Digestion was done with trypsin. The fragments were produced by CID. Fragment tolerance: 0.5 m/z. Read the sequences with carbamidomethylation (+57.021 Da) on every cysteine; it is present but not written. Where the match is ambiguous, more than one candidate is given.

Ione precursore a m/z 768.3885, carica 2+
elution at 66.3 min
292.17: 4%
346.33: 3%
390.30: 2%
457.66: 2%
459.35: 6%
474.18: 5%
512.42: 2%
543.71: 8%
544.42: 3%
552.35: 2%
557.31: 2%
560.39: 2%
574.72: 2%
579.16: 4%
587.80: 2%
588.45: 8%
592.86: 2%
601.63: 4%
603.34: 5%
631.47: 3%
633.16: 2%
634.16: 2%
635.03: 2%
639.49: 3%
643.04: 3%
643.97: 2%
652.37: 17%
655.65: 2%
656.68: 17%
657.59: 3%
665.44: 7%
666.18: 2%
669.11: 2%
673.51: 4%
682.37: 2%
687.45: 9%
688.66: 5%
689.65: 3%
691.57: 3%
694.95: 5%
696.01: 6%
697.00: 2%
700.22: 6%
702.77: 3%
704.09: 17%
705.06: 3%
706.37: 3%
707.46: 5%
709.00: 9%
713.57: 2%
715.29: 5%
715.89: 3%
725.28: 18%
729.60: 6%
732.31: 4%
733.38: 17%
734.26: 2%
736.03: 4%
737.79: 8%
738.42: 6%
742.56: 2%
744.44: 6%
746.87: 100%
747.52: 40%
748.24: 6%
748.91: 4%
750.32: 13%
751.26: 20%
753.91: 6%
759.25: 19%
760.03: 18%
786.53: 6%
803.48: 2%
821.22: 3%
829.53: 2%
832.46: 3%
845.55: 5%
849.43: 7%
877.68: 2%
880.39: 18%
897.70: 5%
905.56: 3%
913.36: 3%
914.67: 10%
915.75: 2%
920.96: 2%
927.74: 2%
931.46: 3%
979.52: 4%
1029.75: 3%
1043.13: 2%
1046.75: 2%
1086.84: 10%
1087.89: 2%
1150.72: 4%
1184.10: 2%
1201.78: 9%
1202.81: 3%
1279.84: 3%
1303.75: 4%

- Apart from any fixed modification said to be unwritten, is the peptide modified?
  Yes. The peptide carries the following: carbamylation on the N-terminus.

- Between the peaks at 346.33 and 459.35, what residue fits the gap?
  Gap 113.02: leucine or isoleucine (L/I), residue mass 113.08.

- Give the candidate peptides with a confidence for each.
  [+43.0058]-YQDGDQVVEIAKK 0.90

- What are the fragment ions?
  346.33 [y3 +AKK], 459.35 [y4 +I], 588.45 [y5 +E], 687.45 [y6 +V], 786.53 [y7 +V], 914.67 [y8 +Q], 1029.75 [y9 +D], 1086.84 [y10 +G], 1201.78 [y11 +D], 665.44 [y12^2 +Q], 750.32 [b6], 849.43 [b7 +V], 897.70 [y8-NH3], 656.68 [y12-H2O^2], 732.31 [b6-H2O], 733.38 [b6-NH3], 832.46 [b7-NH3], 931.46 [b8-NH3], 759.25 [precursor-H2O^2], 734.26 [b6-NH3+i], 915.75 [y8+i], 1087.89 [y10+i], 1202.81 [y11+i]

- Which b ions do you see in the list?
  b6 and b7.

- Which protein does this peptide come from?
  Uncharacterized protein YqjE (yqjE, P54542), residues 291 to 303.

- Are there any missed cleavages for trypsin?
  Missed sites: 1, after K12.